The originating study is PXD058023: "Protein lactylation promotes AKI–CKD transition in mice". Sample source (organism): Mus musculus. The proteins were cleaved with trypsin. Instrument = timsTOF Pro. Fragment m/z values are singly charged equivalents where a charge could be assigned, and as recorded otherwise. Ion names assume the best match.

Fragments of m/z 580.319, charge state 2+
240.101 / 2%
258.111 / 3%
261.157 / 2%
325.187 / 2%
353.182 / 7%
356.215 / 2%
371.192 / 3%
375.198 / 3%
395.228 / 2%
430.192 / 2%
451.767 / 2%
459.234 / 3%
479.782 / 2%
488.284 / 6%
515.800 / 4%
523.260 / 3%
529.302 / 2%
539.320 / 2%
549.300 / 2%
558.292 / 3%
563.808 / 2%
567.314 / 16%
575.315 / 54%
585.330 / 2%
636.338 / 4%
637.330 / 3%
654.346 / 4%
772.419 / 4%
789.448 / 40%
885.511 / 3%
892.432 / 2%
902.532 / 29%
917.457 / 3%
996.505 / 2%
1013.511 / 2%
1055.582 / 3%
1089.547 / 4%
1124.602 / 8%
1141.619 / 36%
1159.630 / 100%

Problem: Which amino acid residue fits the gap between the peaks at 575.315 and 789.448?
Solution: It works out to 214.133, which fits lysine (K) with hydroxyisobutyrylation (residue mass 214.132).

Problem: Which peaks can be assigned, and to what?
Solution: y2 +NK at 261.157 | y3 +N at 375.198 | y4 +L at 488.284 | y5 +S at 575.315 | y6 +K[hydroxyisobutyryl] at 789.448 | y6 2+ at 395.228 | y7 +I at 902.532 | y7 2+ at 451.767 | y8 2+ +Q at 515.800 | b2 +EQ at 258.111 | b3 +I at 371.192 | b4 +K[hydroxyisobutyryl] at 585.330 | b8 at 1013.511 | y5-NH3 at 558.292 | y6-NH3 at 772.419 | y7-NH3 at 885.511 | b2-H2O at 240.101 | b3-H2O at 353.182 | b4-H2O at 567.314 | b5-H2O at 654.346 | b8-NH3 at 996.505 | parent at 1159.630 | internal K[hydroxyisobutyryl]SLN at 529.302

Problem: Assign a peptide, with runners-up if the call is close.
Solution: EQIK[hydroxyisobutyryl]SLNNK
Match probability: 90%